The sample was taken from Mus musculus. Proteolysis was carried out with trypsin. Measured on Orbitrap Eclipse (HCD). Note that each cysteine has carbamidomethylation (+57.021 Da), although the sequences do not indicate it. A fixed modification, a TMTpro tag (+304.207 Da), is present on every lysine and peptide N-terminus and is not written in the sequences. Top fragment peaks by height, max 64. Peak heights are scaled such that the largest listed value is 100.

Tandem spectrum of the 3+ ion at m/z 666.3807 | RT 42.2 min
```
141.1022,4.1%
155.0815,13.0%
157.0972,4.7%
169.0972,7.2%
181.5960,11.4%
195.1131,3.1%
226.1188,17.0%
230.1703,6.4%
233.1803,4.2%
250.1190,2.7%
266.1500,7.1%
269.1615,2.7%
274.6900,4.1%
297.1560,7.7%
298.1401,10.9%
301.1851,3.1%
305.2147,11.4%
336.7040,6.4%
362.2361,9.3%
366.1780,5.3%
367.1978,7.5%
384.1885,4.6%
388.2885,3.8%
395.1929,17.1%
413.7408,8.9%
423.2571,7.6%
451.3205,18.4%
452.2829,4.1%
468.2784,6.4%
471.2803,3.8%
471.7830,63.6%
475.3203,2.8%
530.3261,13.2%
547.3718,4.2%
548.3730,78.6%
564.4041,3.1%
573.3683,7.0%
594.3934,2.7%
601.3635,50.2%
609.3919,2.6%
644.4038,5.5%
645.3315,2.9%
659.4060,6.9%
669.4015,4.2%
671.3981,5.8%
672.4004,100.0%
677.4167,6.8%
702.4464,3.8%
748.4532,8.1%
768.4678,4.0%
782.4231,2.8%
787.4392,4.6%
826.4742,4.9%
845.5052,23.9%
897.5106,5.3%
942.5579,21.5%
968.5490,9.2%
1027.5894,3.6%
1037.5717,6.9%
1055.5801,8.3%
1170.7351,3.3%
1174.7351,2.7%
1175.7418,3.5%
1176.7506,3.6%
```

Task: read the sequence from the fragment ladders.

For the precursor at m/z 666.3807 in charge state 3+, the neutral mass is 1996.120 Da.

Reading the y ions from the C-terminus, with water plus a proton (19.018) as the start:
y1 451.3205: +432.3027 = K(+304.21)
y2 548.3730: +97.0525 = P
y3 677.4167: +129.0437 = E
y4 748.4532: +71.0365 = A
y5 845.5052: +97.0520 = P
y6 942.5579: +97.0527 = P
From the end of the y ladder to the whole peptide (MH+): 1054.57 = a gap, left open

Stepping through the b ions from the N-terminus, beginning from a proton (1.007):
b1 362.2361: +361.2288 = G with the terminal +304.21
b3 530.3261: +168.0900 = a mass that would fit A + P
b4 601.3635: +71.0374 = A
b5 672.4004: +71.0369 = A
b7 826.4742: +154.0738 = a mass that would fit G + P
b8 897.5106: +71.0364 = A
b9 968.5490: +71.0384 = A
b10 1055.5801: +87.0311 = S

From these steps alone: G(168.0900 Da)AA(154.0738 Da)AASPPAEPK.

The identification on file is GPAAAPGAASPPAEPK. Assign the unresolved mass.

Gap 168.0900 -> PA (168.090)
Gap 154.0738 -> PG (154.074)
The peptide's calculated mass is 1996.124 Da.

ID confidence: secure
What each peak is:
451.3205: y1 +K
548.3730: y2 +P
274.6900: y2++
677.4167: y3 +E
748.4532: y4 +A
845.5052: y5 +P
423.2571: y5++
942.5579: y6 +P
471.7830: y6++
362.2361: b1 +G
530.3261: b3 +PA
601.3635: b4 +A
672.4004: b5 +A
826.4742: b7 +PG
897.5106: b8 +A
968.5490: b9 +A
1055.5801: b10 +S
659.4060: y3-H2O
1037.5717: b10-H2O
573.3683: a4
644.4038: a5
1027.5894: a10
141.1022: internal PA-CO
155.0815: internal PG
169.0972: internal PA
195.1131: internal PP
226.1188: internal APG
266.1500: internal PPA
297.1560: internal AAPG
298.1401: internal PAE
384.1885: internal PGAAS
395.1929: internal PPAE
305.2147: intact tag